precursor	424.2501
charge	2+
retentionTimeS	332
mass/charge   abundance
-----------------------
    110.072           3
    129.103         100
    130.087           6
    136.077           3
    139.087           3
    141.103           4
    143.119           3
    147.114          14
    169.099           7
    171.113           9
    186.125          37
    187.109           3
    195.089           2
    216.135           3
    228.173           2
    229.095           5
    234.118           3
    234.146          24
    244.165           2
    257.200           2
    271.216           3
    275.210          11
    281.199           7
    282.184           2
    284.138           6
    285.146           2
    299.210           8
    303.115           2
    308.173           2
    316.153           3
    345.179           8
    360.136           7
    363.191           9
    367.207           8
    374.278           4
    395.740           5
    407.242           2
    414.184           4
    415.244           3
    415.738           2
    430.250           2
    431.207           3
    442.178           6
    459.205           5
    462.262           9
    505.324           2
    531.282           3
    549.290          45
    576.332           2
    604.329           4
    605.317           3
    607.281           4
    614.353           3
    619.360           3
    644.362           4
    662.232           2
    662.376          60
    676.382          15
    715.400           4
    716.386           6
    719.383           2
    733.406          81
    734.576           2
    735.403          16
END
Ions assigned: y1-H2O at 129.103, y1-NH3 at 130.087, y1 at 147.114, b2-NH3 at 169.099, b2 at 186.125, internal SV at 187.109, y2-H2O at 216.135, y2 at 234.146, a3 at 271.216, b3-H2O at 281.199, b3-NH3 at 282.184, b3 at 299.210, internal SVE at 316.153, y3-H2O at 345.179, y3 at 363.191, y7++ at 395.740, precursor-H2O++ at 415.244, precursor-NH3++ at 415.738, y4 at 462.262, y5-H2O at 531.282, y5 at 549.290, b6 at 614.353, y6-H2O at 644.362, y6 at 662.376
Best hit: GKISVESK [99%]
Mass error: +5.4 ppm | Protein's organism: Acididesulfobacillus acetoxydans | Measured neutral mass: 846.486 Da | Residues whose order the peaks leave open: none
Probably mixed in: IGGNMVKK, charge 2, m/z 423.75; its peaks: b2 at 171.113, y2 at 275.210, y3 at 374.278, y5 at 619.360, y6 at 676.382, y7 at 733.406

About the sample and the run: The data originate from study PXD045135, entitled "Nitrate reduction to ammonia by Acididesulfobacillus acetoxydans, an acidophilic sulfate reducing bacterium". Sample from Acididesulfobacillus acetoxydans. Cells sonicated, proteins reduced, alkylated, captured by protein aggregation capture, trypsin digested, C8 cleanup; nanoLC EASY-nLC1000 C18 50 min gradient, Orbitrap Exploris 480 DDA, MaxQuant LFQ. Conditions of this sample: strain: DSM 29876; material: cells; medium: anoxic basal medium with glycerol and yeast extract; time: mid-exponential phase; treatment: nitrate as electron acceptor (20 mM nitrate). Proteins were proteolysed with trypsin. Mass spectrometer: Orbitrap Exploris 480. Fragmentation method: HCD.